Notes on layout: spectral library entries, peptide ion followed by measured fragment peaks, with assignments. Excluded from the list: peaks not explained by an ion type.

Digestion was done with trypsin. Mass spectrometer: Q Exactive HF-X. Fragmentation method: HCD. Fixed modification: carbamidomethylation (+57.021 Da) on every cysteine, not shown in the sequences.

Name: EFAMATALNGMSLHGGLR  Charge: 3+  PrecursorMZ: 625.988
104.055 20 immonium M
110.073 100 immonium H
120.083 64 immonium F
249.127 60 a2
277.122 25 b2
330.149 39 b3-H2O
348.160 25 b3
402.253 26 y4
521.274 22 y10^2
539.314 26 y5
577.817 23 y11^2
663.860 25 y13^2
699.377 23 y14^2
739.432 31 y7
909.480 100 y9-H2O
927.497 33 y9
1041.540 42 y10
Certainty: 99%

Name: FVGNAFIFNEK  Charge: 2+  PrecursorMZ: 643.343
120.083 90 immonium F
147.115 5 y1
172.074 5 int GN
219.152 100 a2
243.113 9 int GNA
247.148 24 b2
258.148 5 y2-H2O
372.193 7 y3-H2O
390.204 12 y3
520.248 4 y4-NH3
537.273 25 y4
650.359 16 y5
797.431 17 y6
868.468 8 y7
1022.508 5 y9-NH3
1039.535 39 y9
Certainty: 99%

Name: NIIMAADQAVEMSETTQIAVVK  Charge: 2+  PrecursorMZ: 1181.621
129.104 55 y1-H2O
200.143 57 a2
228.138 100 b2
246.185 30 y2
341.223 99 b3
416.292 48 y4
472.267 30 b4
543.305 34 b5
614.349 25 b6
928.466 42 b9
1075.618 49 y10
1335.705 62 y12
1434.771 41 y13
1505.807 34 y14
Certainty: 99%